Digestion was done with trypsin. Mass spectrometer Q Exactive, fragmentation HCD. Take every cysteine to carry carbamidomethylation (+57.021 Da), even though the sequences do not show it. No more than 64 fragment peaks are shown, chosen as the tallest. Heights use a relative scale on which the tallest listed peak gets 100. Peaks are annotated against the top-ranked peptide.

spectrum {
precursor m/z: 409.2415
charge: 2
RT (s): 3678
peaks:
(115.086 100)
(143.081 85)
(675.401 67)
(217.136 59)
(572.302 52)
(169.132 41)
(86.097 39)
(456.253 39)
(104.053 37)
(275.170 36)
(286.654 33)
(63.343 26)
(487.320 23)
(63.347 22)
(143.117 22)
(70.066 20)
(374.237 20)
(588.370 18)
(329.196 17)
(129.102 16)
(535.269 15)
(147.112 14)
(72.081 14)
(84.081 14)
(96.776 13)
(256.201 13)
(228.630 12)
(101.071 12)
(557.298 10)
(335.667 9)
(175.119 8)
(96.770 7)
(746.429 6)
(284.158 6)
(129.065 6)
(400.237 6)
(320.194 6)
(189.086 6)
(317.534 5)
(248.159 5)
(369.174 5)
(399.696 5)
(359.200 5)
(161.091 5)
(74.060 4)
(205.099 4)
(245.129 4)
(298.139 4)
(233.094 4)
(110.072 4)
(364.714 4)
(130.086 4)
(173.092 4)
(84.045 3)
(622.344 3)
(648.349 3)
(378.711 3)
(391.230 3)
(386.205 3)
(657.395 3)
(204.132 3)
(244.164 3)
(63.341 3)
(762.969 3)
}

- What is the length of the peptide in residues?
  The peptide is 9 residues long.

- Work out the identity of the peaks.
  72.081 → immonium V
74.060 → immonium T
84.081 → immonium K-NH3
86.097 → immonium L/I
101.071 → GA-CO internal
115.086 → a2
129.065 → GA internal
129.102 → y1-H2O
130.086 → y1-NH3
143.081 → b2
147.112 → y1
161.091 → ST-CO internal
189.086 → ST internal
244.164 → y5(2+)
275.170 → y3
329.196 → y7-H2O(2+)
364.714 → y8-H2O(2+)
374.237 → y4
400.237 → parent-H2O(2+)
487.320 → y5
588.370 → y6
657.395 → y7-H2O
675.401 → y7
746.429 → y8

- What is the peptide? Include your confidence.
  #1 AASTLVGAK | 0.99

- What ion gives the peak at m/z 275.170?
  m/z 275.170 is identified as y3, representing the last 3 residues (GAK), charge 1+.